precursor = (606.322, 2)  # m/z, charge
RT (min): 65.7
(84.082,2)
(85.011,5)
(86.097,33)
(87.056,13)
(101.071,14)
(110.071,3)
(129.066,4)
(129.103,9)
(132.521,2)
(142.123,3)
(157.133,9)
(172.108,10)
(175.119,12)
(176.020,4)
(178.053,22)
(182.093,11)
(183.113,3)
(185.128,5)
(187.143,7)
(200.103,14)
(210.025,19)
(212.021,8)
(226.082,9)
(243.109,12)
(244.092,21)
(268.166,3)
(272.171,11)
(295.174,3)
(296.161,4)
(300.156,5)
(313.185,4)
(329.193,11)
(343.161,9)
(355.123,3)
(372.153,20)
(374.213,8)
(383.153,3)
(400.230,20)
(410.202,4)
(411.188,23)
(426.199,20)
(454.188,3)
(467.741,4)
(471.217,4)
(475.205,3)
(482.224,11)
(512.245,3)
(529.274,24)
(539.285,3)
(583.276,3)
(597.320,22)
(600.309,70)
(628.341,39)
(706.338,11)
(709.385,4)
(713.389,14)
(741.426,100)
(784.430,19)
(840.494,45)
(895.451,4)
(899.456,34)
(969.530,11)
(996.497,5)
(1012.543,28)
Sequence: GANEVLVEAGPR
P(correct): 99%
Chemical formula: C51H86N16O18
Theoretical neutral mass: 1210.6306 Da
Share of listed intensity explained: 51%
Cleavages seen: 10 of 11
Protein: Riboflavin biosynthesis protein RibD (ribD, Q9HWX2)
Residues: 295-306
Residues the ladder does not order: G1-A2
Identified fragments:
- y1, 175.12
- y2, 272.17
- y3, 329.19
- y4, 400.23
- y5, 529.27
- y6, 628.34
- y7, 741.43
- y8, 840.49
- y9, 969.53
- b2, 129.07
- b3, 243.11
- b4, 372.15
- b5, 471.22
- y5-NH3, 512.25
- b3-NH3, 226.08
- b4-NH3, 355.12
- a2, 101.07
- p-H2O 2+, 597.32
- internal NE, 244.09
- internal VEA, 300.16
- internal NEV, 343.16
- imm L/I, 86.10
- imm N, 87.06

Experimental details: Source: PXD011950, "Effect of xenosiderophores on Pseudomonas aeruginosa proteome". The origin of the sample is Pseudomonas aeruginosa PAO1. The study asks how Pseudomonas aeruginosa changes its proteome when it senses siderophores made by other microbes (xenosiderophores). PAO1 was grown under iron starvation with or without different xenosiderophores, and cell lysates were analysed by shotgun proteomics in biological triplicates. Conditions of this sample: strain: PAO1; material: cell lysate; medium: iron-starvation medium. Protease: trypsin. The instrument in this experiment was Q Exactive.